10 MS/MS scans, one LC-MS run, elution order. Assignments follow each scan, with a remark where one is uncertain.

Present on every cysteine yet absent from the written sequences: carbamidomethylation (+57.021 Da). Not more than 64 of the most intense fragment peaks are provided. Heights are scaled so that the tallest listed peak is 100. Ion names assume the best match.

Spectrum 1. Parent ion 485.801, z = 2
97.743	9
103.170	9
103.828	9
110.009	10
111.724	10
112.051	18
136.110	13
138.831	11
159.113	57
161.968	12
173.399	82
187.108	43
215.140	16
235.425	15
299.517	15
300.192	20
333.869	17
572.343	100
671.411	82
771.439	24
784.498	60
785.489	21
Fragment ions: {"159.113": "a2", "187.108": "b2", "215.140": "TL internal", "300.192": "b3", "572.343": "y6", "671.411": "y7", "784.498": "y8"}
Candidates, best first: {"SVIVGGPTLK": "high"}
Formula: C44H79N11O13
Explained intensity: 58%
Taxon: Ferrimicrobium acidiphilum
Order taken from the database: S1-V2, G5-K10

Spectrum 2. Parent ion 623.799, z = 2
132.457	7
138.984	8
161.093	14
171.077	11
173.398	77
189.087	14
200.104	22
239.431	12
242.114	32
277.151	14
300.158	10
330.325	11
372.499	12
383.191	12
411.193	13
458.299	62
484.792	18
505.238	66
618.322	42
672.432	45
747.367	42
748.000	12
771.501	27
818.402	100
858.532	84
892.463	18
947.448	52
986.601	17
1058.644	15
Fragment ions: {"300.158": "b3", "411.193": "b4-H2O", "505.238": "y5", "618.322": "y6", "747.367": "y7", "818.402": "y8", "947.448": "y9"}
Candidates, best first: {"ADLEAELGSEGR": "high"}
Formula: C50H83N15O22
Explained intensity: 37%
Taxon: Ferrimicrobium acidiphilum
Order taken from the database: A1-L3, G8-R12

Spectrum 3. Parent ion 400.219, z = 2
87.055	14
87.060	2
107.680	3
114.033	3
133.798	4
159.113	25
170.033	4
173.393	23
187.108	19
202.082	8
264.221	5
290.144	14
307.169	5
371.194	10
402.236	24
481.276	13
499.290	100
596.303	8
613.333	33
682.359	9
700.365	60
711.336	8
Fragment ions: {"87.055": "N immonium", "159.113": "a2", "187.108": "b2", "202.082": "SN internal", "307.169": "y6²⁺", "402.236": "y4", "481.276": "y5-H2O", "499.290": "y5", "596.303": "y6-NH3", "613.333": "y6", "682.359": "y7-H2O", "700.365": "y7"}
Candidates, best first: {"VSNPPGTK": "very high"}
Formula: C34H58N10O12
Explained intensity: 81%
Taxon: Ferrimicrobium acidiphilum
Order taken from the database: P5-K8

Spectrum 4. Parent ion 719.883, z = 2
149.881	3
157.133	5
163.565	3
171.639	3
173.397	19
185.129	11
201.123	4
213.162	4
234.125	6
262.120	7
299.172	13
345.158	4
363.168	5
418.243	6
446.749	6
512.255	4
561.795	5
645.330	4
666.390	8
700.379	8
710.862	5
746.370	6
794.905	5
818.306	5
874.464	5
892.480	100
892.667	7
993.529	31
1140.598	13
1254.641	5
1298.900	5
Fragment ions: {"157.133": "a2", "185.129": "b2", "234.125": "NF-CO internal", "262.120": "NF internal", "299.172": "b3", "345.158": "NFT-H2O internal", "363.168": "NFT internal", "446.749": "y8²⁺", "561.795": "y10-H2O²⁺", "645.330": "PEGFTL internal", "666.390": "y6", "874.464": "y8-H2O", "892.480": "y8", "993.529": "y9", "1140.598": "y10", "1254.641": "y11"}
Candidates, best first: {"LANFTPEGFTLTK": "high"}
Formula: C67H103N15O20
Explained intensity: 72%
Taxon: Ferrimicrobium acidiphilum
Order taken from the database: L1-A2, P6-E7, G8-K13

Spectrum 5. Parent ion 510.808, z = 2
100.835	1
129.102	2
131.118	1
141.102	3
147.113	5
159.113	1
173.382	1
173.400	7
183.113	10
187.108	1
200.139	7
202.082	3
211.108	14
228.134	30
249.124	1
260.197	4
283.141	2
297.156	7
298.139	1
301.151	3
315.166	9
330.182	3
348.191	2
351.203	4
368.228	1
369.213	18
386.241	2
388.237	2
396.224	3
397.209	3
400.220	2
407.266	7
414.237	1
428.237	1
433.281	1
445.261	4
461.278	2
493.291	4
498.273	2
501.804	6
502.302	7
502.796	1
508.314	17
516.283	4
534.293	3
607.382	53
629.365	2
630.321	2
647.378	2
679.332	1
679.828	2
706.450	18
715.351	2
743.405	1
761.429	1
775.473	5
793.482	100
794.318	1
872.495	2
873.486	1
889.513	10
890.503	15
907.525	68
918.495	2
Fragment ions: {"129.102": "y1-H2O", "147.113": "y1", "159.113": "SV-CO internal", "187.108": "SV internal", "200.139": "a2", "202.082": "NS internal", "211.108": "b2-NH3", "228.134": "b2", "249.124": "TF internal", "260.197": "y2", "283.141": "NSV-H2O internal", "297.156": "b3-H2O", "298.139": "b3-NH3", "301.151": "NSV internal", "315.166": "b3", "330.182": "VTF-H2O internal", "348.191": "VTF internal", "386.241": "a4", "388.237": "y7-H2O²⁺", "396.224": "b4-H2O", "397.209": "b4-NH3", "400.220": "NSVV internal", "407.266": "y3", "414.237": "b4", "445.261": "y8-H2O²⁺", "461.278": "VTFL internal", "501.804": "precursor-H2O²⁺", "502.302": "precursor-H2O²⁺ iso1", "508.314": "y4", "607.382": "y5", "706.450": "y6", "743.405": "b7-H2O", "775.473": "y7-H2O", "793.482": "y7", "889.513": "y8-H2O", "890.503": "y8-NH3", "907.525": "y8"}
Candidates, best first: {"INSVVTFLK": "very high"}
Formula: C48H81N11O13
Explained intensity: 84%
Taxon: Ferrimicrobium acidiphilum
Order taken from the database: none

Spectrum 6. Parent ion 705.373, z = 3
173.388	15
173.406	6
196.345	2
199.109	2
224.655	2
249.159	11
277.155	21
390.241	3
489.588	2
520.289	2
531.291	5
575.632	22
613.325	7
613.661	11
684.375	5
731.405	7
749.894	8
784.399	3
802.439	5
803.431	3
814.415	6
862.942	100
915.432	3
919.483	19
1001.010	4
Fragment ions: {"199.109": "TP internal", "249.159": "a2", "277.155": "b2", "390.241": "b3", "520.289": "y9²⁺", "575.632": "y15³⁺", "613.325": "y16³⁺", "613.661": "y16³⁺ iso1", "684.375": "y12²⁺", "749.894": "y13²⁺", "862.942": "y15²⁺", "919.483": "y16²⁺", "1001.010": "y17²⁺"}
Candidates, best first: {"LYLPEMTQVTPTRPNPTR": "high"}
Formula: C93H152N26O28S
Explained intensity: 79%
Taxon: Ferrimicrobium acidiphilum
Order taken from the database: P4-E5, T7-V9, T10-R18

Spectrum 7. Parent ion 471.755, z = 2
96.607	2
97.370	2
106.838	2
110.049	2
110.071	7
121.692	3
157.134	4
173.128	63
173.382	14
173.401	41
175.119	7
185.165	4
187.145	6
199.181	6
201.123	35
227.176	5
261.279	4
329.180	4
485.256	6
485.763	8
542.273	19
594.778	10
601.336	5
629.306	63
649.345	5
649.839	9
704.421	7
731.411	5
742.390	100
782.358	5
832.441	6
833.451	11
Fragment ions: {"173.128": "a2", "175.119": "y1", "199.181": "IL-CO internal", "201.123": "b2", "227.176": "IL internal", "485.256": "y3", "542.273": "y4", "629.306": "y5", "742.390": "y6"}
Candidates, best first: {"SILSGYFR": "very high"}
Formula: C44H67N11O12
Explained intensity: 64%
Taxon: Ferrimicrobium acidiphilum
Order taken from the database: S1-I2, Y6-F7

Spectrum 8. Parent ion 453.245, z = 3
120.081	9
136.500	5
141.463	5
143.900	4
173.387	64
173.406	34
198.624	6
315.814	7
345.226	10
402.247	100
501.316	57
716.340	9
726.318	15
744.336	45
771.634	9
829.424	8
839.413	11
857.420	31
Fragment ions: {"120.081": "F immonium", "345.226": "y3", "402.247": "y4", "501.316": "y5", "716.340": "a7", "726.318": "b7-H2O", "744.336": "b7", "829.424": "a8", "839.413": "b8-H2O", "857.420": "b8"}
Candidates, best first: {"LHSDFSGLVGGLR": "high"}
Formula: C60H96N18O18
Explained intensity: 69%
Taxon: Ferrimicrobium acidiphilum
Order taken from the database: L1-G7, G11-R13

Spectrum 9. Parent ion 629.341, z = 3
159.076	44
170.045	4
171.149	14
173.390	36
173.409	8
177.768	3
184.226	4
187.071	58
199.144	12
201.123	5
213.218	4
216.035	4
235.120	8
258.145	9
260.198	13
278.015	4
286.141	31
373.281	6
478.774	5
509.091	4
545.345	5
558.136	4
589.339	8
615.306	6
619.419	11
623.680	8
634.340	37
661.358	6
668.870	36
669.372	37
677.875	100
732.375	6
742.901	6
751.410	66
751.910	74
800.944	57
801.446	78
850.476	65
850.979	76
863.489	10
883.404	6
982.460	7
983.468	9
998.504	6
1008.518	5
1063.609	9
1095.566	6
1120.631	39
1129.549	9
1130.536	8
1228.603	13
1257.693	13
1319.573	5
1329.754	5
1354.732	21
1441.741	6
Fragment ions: {"159.076": "a2", "171.149": "VV-CO internal", "187.071": "b2", "199.144": "VV internal", "201.123": "SI internal", "235.120": "PH internal", "258.145": "a3", "260.198": "y2", "286.141": "b3", "373.281": "y3", "619.419": "y5", "668.870": "y12-H2O²⁺", "669.372": "y12-H2O²⁺ iso1", "677.875": "y12²⁺", "742.901": "y13-NH3²⁺", "751.410": "y13²⁺", "751.910": "y13²⁺ iso1", "800.944": "y14²⁺", "801.446": "y14²⁺ iso1", "850.476": "y15²⁺", "850.979": "y15²⁺ iso1", "863.489": "y7", "1063.609": "y9", "1120.631": "y10", "1257.693": "y11", "1354.732": "y12"}
Candidates, best first: {"GEVVFPHGSIEDFVILK": "very high"}
Formula: C89H136N20O25
Explained intensity: 79%
Taxon: Ferrimicrobium acidiphilum
Order taken from the database: G1-E2, S9-I10, E11-D12, F13-V14, L16-K17

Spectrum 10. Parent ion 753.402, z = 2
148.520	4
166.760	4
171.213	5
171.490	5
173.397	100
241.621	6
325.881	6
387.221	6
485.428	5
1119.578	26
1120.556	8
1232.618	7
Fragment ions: {"387.221": "b3", "1119.578": "y9", "1232.618": "b10"}
Candidates, best first: {"MVRPMVEEFLVR": "low"}

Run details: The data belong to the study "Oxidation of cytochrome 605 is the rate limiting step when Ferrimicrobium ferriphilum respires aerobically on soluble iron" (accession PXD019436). Source organism: Ferrimicrobium acidiphilum DSM 19497. Sample details: run type: fraction series; strain: DSM 19497; material: cells; fraction: basic reverse phase fraction 01. Protease for the digest: trypsin. Fragmentation was carried out by HCD, with Orbitrap Fusion as the instrument.